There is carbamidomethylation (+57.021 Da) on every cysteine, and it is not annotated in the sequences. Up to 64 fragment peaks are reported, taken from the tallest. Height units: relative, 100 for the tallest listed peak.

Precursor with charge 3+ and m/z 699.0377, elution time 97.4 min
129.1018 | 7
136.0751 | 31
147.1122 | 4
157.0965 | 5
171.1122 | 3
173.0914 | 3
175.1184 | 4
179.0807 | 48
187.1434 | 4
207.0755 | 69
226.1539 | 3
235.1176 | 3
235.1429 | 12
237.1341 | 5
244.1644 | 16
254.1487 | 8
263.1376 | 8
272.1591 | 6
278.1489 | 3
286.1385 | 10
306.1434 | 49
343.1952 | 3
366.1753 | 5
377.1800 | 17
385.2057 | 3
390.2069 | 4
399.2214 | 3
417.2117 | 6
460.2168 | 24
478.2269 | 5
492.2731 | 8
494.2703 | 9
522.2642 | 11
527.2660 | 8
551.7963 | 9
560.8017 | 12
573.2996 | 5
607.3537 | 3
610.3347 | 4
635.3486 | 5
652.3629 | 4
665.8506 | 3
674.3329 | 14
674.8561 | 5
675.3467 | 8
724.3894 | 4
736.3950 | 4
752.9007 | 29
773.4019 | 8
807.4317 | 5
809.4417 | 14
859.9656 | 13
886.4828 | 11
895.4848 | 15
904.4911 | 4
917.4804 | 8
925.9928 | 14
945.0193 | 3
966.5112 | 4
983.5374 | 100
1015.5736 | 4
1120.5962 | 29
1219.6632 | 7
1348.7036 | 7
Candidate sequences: {"[Carbamyl]-YVATLGVEVHPLVFHTNR": 0.99}
PTMs: carbamylation on the N-terminus | Molecular formula: C96H147N27O26 | Matched intensity: 83% | Residues whose order the peaks leave open: T16-N17
Assigned peaks: 983.5374 (y8) | 207.0755 (b1) | 306.1434 (b2) | 179.0807 (a1) | 136.0751 (Y immonium) | 752.9007 (y13^2) | 1120.5962 (y9) | 460.2168 (b4-H2O) | 377.1800 (b3) | 895.4848 (y16^2) | 674.3329 (y5) | 809.4417 (y14^2) | 859.9656 (y15^2) | 560.8017 (y9^2) | 886.4828 (y7) | 286.1385 (int(GVE)) | 551.7963 (y9-H2O^2) | 254.1487 (int(VAT-H2O)) | 773.4019 (y6) | 527.2660 (y4) | 492.2731 (y8^2) | 1219.6632 (y10) | 1348.7036 (y11) | 129.1018 (int(GV-CO)) | 272.1591 (int(VAT)) | 237.1341 (int(VH)) | 157.0965 (int(GV)) | 478.2269 (b4) | 674.8561 (y11^2) | 573.2996 (b5-H2O) | 366.1753 (int(EVH)) | 390.2069 (y3) | 966.5112 (y8-NH3) | 724.3894 (y12^2) | 610.3347 (y10^2) | 175.1184 (y1) | 278.1489 (a2) | 945.0193 (y17^2) | 385.2057 (int(GVEV)) | 173.0914 (int(AT)) | 399.2214 (int(LGVE)) | 665.8506 (y11-H2O^2) | 171.1122 (int(VA)) | 235.1176 (int(HP)) | 343.1952 (int(ATLG))

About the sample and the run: Organism of origin: Homo sapiens. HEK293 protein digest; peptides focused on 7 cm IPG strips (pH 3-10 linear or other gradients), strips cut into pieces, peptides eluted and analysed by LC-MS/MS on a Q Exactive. The sample: run type: fraction series; strain: HEK293; material: cells; dose: 1 mg peptide; fraction: 04. The protein sample was treated with trypsin for digestion. Fragmented by HCD.